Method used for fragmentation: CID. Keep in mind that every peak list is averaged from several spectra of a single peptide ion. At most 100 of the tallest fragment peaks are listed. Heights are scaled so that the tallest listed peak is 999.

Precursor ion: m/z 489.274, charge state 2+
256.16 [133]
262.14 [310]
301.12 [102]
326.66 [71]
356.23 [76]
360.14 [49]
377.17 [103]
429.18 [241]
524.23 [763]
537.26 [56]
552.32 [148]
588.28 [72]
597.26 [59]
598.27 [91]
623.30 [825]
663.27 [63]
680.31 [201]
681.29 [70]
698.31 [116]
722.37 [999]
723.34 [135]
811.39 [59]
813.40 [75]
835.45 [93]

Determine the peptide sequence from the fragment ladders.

The precursor's neutral mass is 976.533 Da, given m/z 489.274 and charge 2+.

y ladder, read from the C-terminal end, beginning with water plus a proton (19.018):
y2 262.14: +243.12 = a gap (could be D + K, or R + S, in either order)
y3 377.17: +115.03 = perhaps D
y4 524.23: +147.06 = F
y5 623.30: +99.07 = V
y6 722.37: +99.07 = V
y7 835.45: +113.08 = L/I
Delta mass, final y ion to intact peptide (MH+): 142.09 = perhaps A + A

That gives [142.09]LVVF[115.03][243.12]; these steps do not settle the rest. L stands for leucine or isoleucine, which have the same mass.

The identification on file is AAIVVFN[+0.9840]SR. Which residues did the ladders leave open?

AA accounts for the 142.09 gap (calc. 142.074).
N[+0.9840] accounts for the 115.03 gap (calc. 115.027).
SR accounts for the 243.12 gap (calc. 243.133).
Peptide mass: 976.534 Da (calculated).

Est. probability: 0.99
Ions assigned:
- y(6), 722.37
- y(5), 623.30
- y(4), 524.23
- y(2), 262.14
- b(3), 256.16
- y(3), 377.17
- y(7), 835.45
- y(3)-NH3, 360.14